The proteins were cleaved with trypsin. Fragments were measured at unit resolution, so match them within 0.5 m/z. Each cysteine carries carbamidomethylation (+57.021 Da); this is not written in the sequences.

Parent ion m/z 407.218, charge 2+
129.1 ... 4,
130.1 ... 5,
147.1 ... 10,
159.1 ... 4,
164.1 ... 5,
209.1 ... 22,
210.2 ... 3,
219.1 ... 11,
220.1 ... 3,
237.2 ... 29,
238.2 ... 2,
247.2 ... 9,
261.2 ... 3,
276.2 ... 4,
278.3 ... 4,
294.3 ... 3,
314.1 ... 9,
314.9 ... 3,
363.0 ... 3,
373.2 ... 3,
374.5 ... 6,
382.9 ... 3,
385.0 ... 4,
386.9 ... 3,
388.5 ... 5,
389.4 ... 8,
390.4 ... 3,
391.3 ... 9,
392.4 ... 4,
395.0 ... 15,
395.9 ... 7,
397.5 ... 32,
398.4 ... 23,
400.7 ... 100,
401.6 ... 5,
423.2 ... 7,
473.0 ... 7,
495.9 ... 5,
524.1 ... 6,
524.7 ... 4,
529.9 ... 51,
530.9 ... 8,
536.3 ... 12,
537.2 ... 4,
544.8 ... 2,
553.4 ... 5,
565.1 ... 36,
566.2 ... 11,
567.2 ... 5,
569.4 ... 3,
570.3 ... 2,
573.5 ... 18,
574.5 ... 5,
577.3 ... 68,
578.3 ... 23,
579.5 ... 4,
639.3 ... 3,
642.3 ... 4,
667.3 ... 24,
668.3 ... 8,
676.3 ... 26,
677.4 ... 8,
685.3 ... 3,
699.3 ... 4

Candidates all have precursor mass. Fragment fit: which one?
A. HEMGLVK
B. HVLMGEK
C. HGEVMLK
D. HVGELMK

The peptide is HVGELMK (D).

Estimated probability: 99%
Annotated peaks: 577.3 is y5, 237.2 is b2, 676.3 is y6, 667.3 is b6, 578.3 is y5 13C, 209.1 is a2, 536.3 is b5, 219.1 is b2-H2O, 147.1 is y1, 391.3 is y3, 668.3 is b6 13C, 677.4 is y6 13C, 423.2 is b4, 130.1 is y1-NH3, 129.1 is y1-H2O, 278.3 is y2, 537.2 is b5 13C, 373.2 is y3-H2O